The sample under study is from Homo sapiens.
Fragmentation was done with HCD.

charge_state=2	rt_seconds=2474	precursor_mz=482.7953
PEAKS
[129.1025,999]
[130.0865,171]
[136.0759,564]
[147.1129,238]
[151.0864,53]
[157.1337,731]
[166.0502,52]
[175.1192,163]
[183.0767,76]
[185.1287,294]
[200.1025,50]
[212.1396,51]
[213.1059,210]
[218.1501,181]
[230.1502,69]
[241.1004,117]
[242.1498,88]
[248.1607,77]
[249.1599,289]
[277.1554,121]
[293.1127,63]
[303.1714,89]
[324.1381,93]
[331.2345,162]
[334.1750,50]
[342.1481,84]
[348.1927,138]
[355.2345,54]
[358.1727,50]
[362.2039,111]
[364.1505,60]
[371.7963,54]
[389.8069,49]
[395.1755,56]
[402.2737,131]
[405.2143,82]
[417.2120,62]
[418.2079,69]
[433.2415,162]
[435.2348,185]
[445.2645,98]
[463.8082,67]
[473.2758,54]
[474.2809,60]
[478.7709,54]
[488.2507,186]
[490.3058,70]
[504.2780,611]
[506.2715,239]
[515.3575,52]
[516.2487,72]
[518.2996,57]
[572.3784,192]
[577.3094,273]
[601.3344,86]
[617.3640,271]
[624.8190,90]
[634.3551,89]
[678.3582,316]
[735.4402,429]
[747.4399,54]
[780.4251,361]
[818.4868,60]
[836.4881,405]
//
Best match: KTYGLALAK
Est. probability: 0.99
Competing matches: nothing close
Molecular formula: C45H77N11O12
Precursor mass error: +0.8 ppm
Bonds covered: 8 of 8
From protein: Transketolase-like protein 2 (TKTL2, Q9H0I9)
Location: 323-331
Species: Homo sapiens
Order not fixed by the main ion series: none
Matched peaks: y1-H2O 129.10; y1-NH3 130.09; Y immonium 136.08; y1 147.11; b2-H2O 212.14; y2 218.15; b2 230.15; int. GLA 242.15; y3 331.23; int. YGL 334.18; int. GLAL 355.23; y4 402.27; int. YGLA 405.21; precursor-NH3^2 474.28; y5 515.36; y6 572.38; b6 634.36; y7 735.44; b7 747.44; y8 836.49
Further peaks fit a co-eluting peptide: AIYLAANTK, 2+, precursor 482.78. Ions: b2 185.13; y2 248.16; b3 348.19; y3 362.20; y4 433.24; y5 504.28; y6 617.36; y7 780.43